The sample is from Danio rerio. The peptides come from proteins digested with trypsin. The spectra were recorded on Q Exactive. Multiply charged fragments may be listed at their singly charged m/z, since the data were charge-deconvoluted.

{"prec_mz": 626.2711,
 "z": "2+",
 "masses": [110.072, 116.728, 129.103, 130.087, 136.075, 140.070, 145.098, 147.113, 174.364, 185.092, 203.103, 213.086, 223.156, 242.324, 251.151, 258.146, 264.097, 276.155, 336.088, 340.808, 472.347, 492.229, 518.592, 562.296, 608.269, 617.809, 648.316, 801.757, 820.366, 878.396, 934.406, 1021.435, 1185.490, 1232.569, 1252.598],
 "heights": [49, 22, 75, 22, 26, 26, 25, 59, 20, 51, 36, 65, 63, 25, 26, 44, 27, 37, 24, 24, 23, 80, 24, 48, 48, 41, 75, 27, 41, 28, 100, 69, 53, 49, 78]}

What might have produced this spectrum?
ETSGGGDGVSEEK
Conf.: 0.99
Competing matches: nothing close

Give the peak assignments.
129.10 [y1-H2O] | 130.09 [y1-NH3] | 147.11 [y1] | 203.10 [a2] | 213.09 [b2-H2O] | 258.15 [y2-H2O] | 276.16 [y2] | 492.23 [y4] | 648.32 [y6] | 820.37 [y8] | 934.41 [y10] | 1021.44 [y11]

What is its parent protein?
Chromodomain helicase DNA-binding protein 4b (chd4b, F1RBT2), residues 1719 to 1731.